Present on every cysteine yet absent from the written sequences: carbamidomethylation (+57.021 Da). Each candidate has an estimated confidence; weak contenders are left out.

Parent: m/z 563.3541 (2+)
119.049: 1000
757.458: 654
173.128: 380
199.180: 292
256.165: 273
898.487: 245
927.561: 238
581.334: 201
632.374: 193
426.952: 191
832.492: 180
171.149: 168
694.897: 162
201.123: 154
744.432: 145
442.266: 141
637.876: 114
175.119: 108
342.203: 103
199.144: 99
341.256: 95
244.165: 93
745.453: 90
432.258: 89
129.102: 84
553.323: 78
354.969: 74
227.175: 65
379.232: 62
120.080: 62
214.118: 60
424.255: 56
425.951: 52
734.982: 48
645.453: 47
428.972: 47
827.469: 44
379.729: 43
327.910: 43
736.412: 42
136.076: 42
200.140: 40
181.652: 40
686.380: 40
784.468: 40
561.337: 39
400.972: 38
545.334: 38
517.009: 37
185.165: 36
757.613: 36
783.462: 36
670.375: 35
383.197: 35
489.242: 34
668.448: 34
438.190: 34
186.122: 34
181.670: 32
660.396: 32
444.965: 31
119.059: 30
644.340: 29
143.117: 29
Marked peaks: a2 = 171.149; y1 = 175.119; b2 = 199.144; b3 = 256.165; y7^2+ = 379.232; y5 = 561.337; y7 = 757.458; y9 = 927.561
Candidate: VVGLPVTTLAR [firm, 99%]
PTMs: none | Chemical formula: C51H92N14O14 | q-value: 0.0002 | Source protein: Cullin, a subunit of E3 ubiquitin ligase (Rv3714c, O69681) | Species: Mycobacterium tuberculosis | Neutral mass: 1124.694 Da | Order taken from the database: P5-V6, T7-A10
Likely co-fragmented peptide: SLVNLGGSKSISISVAR/3 at m/z 563.33, with b2 = 201.123; y4 = 432.258; y6 = 632.374; y7 = 745.453; y8 = 832.492

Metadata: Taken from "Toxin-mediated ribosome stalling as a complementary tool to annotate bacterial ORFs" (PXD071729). The analysed material came from Mycobacterium tuberculosis H37Rv. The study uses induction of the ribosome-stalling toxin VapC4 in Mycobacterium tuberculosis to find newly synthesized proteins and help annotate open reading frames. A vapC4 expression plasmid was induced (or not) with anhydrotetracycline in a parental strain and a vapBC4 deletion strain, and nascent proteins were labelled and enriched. Protease for the digest: trypsin. Acquisition was done on Orbitrap Eclipse.